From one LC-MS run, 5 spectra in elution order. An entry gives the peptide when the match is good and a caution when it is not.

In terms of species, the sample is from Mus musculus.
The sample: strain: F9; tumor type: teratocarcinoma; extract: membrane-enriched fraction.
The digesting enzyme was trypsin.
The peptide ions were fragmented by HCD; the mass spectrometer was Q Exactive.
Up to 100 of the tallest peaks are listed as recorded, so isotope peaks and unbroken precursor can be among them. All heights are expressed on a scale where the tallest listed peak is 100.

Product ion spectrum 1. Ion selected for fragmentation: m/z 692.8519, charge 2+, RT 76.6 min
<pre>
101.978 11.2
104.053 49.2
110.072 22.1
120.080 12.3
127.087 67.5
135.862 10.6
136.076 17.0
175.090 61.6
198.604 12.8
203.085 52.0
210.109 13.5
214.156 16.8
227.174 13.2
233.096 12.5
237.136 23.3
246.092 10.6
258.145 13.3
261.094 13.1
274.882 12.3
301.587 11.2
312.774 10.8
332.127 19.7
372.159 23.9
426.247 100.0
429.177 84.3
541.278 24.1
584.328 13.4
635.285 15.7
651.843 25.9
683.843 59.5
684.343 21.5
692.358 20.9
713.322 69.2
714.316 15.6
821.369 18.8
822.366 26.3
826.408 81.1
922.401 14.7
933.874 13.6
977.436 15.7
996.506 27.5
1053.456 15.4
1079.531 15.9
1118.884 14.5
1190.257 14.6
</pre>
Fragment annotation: 426.247 [y(4)+] | 541.278 [y(5)+ +D] | 713.322 [y(7)+ +GD] | 826.408 [y(8)+ +L] | 996.506 [y(10)+ +GL] | 372.159 [b(3)-NH3+] | 429.177 [b(4)-NH3+] | 214.156 [a(2)+] | 683.843 [precursor-H2O++] | 227.174 [int. LL] | 104.053 [imm M] | 684.343 [precursor-H2O++ isotope]
Match: QLM[Oxidation]GLLGDDGPPR
Conf.: highly likely, 90%
Explained intensity: 47% | Protein's organism: Mus musculus | Order taken from the database: Q1-M3, G4-L5, G7-D8, G10-R13

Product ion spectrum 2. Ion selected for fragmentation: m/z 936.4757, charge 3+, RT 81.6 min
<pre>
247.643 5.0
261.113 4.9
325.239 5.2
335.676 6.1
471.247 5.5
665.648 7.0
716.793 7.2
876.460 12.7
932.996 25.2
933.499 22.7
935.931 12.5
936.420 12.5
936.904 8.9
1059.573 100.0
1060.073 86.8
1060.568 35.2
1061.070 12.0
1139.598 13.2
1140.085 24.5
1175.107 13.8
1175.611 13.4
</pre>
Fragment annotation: 876.460 [y(16)++] | 932.996 [y(17)++ +L] | 1059.573 [y(20)++ +PGV] | 1139.598 [y(21)++ +C[Carbamidomethyl]] | 1175.107 [y(22)++ +A] | 933.499 [y(17)++ isotope] | 1060.073 [y(20)++ isotope] | 1060.568 [y(20)++ 2nd isotope] | 1061.070 [y(20)++ 3rd isotope] | 1175.611 [y(22)++ isotope]
Match: LSEEAC[Carbamidomethyl]PGVLSVAPTVTQPPGREEQR
Conf.: about even, 60%

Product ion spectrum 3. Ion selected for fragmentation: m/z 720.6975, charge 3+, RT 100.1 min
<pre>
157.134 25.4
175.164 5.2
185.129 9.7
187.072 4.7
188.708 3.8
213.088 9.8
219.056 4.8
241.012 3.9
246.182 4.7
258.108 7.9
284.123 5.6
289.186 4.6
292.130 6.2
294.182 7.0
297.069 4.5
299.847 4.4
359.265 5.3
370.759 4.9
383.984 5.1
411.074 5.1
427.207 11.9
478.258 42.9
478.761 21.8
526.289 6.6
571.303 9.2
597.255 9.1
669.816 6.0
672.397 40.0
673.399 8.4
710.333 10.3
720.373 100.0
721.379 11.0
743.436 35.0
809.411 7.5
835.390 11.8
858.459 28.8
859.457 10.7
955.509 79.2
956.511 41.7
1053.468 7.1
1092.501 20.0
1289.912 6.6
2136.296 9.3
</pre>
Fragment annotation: 246.182 [y(2)+ +VK] | 359.265 [y(3)+ +L] | 672.397 [y(6)+ +PTD] | 743.436 [y(7)+ +A] | 858.459 [y(8)+ +D] | 955.509 [y(9)+ +P] | 478.258 [y(9)++] | 185.129 [b(2)+ +AI] | 835.390 [b(7)+] | 1092.501 [b(10)+ +AAD] | 526.289 [y(10)-NH3++] | 157.134 [a(2)+] | 187.072 [int. AD] | 213.088 [int. PD] | 258.108 [int. QE] | 284.123 [int. PDA] | 292.130 [int. YQ] | 597.255 [int. PDAPTD] | 478.761 [y(9)++ isotope] | 673.399 [y(6)+ isotope] | 859.457 [y(8)+ isotope] | 956.511 [y(9)+ isotope]
Match: AIETYQEAADLPDAPTDLVK
Conf.: highly likely, 90%
Explained intensity: 65% | Protein's organism: Mus musculus | Order taken from the database: A1-I2, E3-E7, A8-D10, P15-D17, V19-K20

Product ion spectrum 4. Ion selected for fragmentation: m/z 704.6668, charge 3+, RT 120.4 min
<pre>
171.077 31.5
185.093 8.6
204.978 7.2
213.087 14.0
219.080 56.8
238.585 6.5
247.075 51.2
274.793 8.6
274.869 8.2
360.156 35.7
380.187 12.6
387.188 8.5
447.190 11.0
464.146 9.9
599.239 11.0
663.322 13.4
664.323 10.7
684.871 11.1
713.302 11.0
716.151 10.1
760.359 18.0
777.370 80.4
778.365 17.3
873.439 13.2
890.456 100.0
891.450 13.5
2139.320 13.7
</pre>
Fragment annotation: 663.322 [y(5)+] | 777.370 [y(6)+ +N] | 890.456 [y(7)+ +L] | 247.075 [b(2)+ +DM] | 360.156 [b(3)+ +L] | 380.187 [y(6)-H2O++] | 873.439 [y(7)-NH3+] | 760.359 [y(13)-NH3++] | 219.080 [a(2)+] | 185.093 [int. SP] | 213.087 [int. PD] | 447.190 [int. SPDF] | 664.323 [y(5)+ isotope]
Match: DMLESPDFSTVLNTC[Carbamidomethyl]LNR
Conf.: highly likely, 90%
Explained intensity: 72% | Protein's organism: Mus musculus | Order taken from the database: D1-M2, E4-V11, T14-R18

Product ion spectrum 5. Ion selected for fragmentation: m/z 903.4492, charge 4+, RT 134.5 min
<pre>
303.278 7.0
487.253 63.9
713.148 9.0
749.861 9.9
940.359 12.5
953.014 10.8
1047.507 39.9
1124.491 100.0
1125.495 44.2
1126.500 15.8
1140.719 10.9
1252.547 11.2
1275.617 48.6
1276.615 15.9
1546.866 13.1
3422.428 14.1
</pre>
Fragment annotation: 487.253 [y(4)+] | 1124.491 [y(9)+] | 1252.547 [y(10)+ +Q] | 1047.507 [b(9)+] | 1275.617 [b(11)+ +ID] | 749.861 [b(14)-H2O++] | 1125.495 [y(9)+ isotope] | 1126.500 [y(9)+ 2nd isotope] | 1276.615 [b(11)+ isotope]
Match: YC[Carbamidomethyl]VRPNSGIIDPGSIVTVSVMLQPFDYDPNEK
Conf.: about even, 60%